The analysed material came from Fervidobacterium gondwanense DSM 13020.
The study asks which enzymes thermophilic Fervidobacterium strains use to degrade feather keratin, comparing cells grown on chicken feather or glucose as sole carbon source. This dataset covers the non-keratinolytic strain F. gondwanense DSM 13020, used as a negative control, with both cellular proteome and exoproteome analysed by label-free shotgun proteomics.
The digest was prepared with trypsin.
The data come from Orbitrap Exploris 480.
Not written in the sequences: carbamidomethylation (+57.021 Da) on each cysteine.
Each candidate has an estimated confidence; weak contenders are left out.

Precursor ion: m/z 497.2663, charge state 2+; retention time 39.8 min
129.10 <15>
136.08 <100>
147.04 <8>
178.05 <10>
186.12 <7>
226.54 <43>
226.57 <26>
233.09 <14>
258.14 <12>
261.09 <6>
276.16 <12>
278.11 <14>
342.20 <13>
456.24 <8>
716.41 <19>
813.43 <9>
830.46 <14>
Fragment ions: 276.16 y2; 716.41 y6; 830.46 y7; 278.11 b2; 129.10 y1-H2O; 258.14 y2-H2O; 813.43 y7-NH3; 261.09 b2-NH3; 342.20 int(VEL); 136.08 immonium Y
Peptide candidates:
1. YNVELVEK [strong]
Molecular formula: C45H72N10O15
Explained intensity: 65%
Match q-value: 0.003
From protein: Polyribonucleotide nucleotidyltransferase (pnp, A0A1M7S546)
Species: Fervidobacterium gondwanense
Measured neutral mass: 992.518 Da
Residues the ladder does not order: V3-V6, E7-K8